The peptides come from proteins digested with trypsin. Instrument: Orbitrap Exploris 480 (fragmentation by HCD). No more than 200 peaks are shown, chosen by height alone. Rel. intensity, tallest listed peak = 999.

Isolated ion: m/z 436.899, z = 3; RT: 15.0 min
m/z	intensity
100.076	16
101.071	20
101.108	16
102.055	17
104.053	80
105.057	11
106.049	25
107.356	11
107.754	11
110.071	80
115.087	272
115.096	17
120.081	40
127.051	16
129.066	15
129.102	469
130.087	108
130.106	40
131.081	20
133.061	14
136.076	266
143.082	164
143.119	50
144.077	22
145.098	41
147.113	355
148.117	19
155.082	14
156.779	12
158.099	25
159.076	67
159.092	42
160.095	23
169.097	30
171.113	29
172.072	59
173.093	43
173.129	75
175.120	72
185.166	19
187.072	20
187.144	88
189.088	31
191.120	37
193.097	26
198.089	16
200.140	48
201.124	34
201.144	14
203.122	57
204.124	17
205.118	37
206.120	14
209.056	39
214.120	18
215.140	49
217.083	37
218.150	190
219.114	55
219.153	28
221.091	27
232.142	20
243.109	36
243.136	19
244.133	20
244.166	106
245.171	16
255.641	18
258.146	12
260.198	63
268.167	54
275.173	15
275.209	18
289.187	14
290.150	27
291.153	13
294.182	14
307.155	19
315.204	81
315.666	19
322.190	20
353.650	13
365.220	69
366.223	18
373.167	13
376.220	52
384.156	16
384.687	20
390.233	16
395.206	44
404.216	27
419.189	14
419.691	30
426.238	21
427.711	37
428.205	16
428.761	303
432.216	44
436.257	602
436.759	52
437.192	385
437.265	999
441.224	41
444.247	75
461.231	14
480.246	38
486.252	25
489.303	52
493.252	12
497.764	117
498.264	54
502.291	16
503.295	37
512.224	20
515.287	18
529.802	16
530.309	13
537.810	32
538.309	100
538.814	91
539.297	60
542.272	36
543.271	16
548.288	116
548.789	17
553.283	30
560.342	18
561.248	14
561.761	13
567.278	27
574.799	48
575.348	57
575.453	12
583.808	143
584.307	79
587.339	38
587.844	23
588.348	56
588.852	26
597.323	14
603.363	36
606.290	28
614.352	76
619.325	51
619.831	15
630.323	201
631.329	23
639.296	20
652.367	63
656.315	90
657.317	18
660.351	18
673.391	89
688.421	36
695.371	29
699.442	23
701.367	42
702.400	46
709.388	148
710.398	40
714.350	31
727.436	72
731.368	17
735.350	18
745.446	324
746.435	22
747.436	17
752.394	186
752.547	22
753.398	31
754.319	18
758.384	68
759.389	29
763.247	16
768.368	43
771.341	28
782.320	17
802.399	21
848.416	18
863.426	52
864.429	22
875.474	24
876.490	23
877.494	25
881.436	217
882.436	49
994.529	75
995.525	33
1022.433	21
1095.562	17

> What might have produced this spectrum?
AAATLEGSKDFAK
Match probability: 99%
Next best: none close

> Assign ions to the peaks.
y1 (147.113), y2 (218.150), y3 (365.220), y4 (480.246), y6 (695.371), y7 (752.394), y8 (881.436), y8(2+) (441.224), y9 (994.529), y9(2+) (497.764), y10 (1095.562), y10(2+) (548.288), y11(2+) (583.808), y12(2+) (619.325), b2 (143.082), b3 (214.120), y1-18 (129.102), y1-17 (130.087), y2-18 (200.140), y2-17 (201.124), y8-18 (863.426), y8-18(2+) (432.216), y11-18(2+) (574.799), a2 (115.087), K immonium (101.108), E immonium (102.055), F immonium (120.081), y1-18 13C (130.106), y1 13C (148.117), y2-18 13C (201.144), y2 13C (219.153), y3 13C (366.223), y9(2+) 13C (498.264), y10(2+) 13C (548.789), y11(2+) 13C (584.307), y12(2+) 13C (619.831), y7 13C (753.398), y8-18 13C (864.429), y8 13C (882.436), y9 13C (995.525)
Probably co-isolated: NGAWEAPK [z=2] - b2 (172.072), b3 (243.109), y2 (244.166), y3 (315.204), y4 (444.247), y5 (630.323), y6 (701.367), y7 (758.384)